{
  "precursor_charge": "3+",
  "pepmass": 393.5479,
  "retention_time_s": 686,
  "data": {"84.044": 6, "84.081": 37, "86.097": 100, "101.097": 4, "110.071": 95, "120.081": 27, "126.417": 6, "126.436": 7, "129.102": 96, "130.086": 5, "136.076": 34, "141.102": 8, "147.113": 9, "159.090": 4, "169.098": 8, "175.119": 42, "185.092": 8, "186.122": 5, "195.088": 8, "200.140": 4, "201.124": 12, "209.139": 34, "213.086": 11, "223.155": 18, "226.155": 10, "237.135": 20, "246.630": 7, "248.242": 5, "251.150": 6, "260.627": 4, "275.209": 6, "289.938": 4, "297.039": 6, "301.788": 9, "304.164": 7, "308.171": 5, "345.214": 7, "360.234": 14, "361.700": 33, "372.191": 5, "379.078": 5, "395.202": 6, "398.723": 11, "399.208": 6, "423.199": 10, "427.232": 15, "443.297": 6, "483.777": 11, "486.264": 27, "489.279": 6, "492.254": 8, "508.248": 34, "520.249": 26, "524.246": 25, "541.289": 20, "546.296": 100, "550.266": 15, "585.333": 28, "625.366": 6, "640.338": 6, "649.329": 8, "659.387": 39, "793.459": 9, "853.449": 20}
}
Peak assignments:
  84.044 immonium E-H2O
  84.081 immonium K-NH3
  86.097 immonium L/I
  110.071 immonium H
  175.119 y1
  185.092 a2
  186.122 internal-GK
  195.088 internal-GH
  213.086 b2
  223.155 internal-HI-CO
  251.150 internal-HI
  260.627 b5++
  308.171 b6-H2O++
  360.234 y3
  398.723 y7++
  423.199 internal-DIGH
  427.232 y8++
  483.777 y9++
  489.279 y4
  492.254 a5
  520.249 b5
  541.289 y10++
  546.296 y5
  659.387 y6
  853.449 y8
Sequence: PDIGHIGEGKR
Conf.: 0.99
Calculated monoisotopic mass: 1177.6204 Da
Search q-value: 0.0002
Observed mass: 1177.622 Da
Peptide ends: one end was not made by the enzyme

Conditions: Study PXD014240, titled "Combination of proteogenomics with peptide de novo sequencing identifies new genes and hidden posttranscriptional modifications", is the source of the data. Sample species: Sordaria macrospora. Sample conditions: strain: R19027 (wild type); genotype: wild type; genome: PRJNA391581; material: mycelium; time: 7 days; medium: BMM liquid medium; method: trypsin digestion, pH 8. The digest was prepared with trypsin.